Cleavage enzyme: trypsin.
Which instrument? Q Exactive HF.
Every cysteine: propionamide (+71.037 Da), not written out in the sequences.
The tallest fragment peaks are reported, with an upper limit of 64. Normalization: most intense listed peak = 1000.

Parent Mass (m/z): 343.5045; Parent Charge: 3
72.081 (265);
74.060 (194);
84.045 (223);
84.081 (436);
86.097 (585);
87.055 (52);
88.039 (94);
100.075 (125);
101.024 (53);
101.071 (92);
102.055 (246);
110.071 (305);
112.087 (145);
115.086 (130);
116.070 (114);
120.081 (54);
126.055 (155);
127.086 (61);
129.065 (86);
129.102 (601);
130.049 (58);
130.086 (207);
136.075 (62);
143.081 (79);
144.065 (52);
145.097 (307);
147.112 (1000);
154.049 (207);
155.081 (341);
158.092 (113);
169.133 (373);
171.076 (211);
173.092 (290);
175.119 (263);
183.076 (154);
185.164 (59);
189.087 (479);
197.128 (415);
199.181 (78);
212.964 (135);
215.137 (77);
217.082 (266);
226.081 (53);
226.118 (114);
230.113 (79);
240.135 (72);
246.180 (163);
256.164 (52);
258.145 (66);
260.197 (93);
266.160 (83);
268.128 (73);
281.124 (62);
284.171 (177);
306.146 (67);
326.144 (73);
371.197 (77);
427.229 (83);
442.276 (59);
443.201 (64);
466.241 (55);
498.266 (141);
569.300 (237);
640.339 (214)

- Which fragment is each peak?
  y(1) +K 147.112, y(1)²⁺ 74.060, y(2) +H 284.171, y(3) +E(me) 427.229, y(4) +A 498.266, y(5) +A 569.300, y(6) +A 640.339, y(7)²⁺ +T 371.197, b(2) +SE 217.082, y(1)-H2O 129.102, y(1)-NH3 130.086, y(2)-H2O 266.160, a(2) 189.087, imm(E-H2O) 84.045, imm(K-NH3) 84.081, imm(E) 102.055, imm(H) 110.071

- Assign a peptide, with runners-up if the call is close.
  SEATAAAE(me)HK
Probability: 0.90

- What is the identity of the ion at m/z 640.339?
  At m/z 640.339 the ion is y(6), which denotes the last 6 residues (AAAEHK), charge 1+.

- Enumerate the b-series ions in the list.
  b2.

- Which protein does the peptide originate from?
  Phosphoenolpyruvate carboxykinase [GTP], mitochondrial (PCK2, F1MDS3), residues 480 to 489.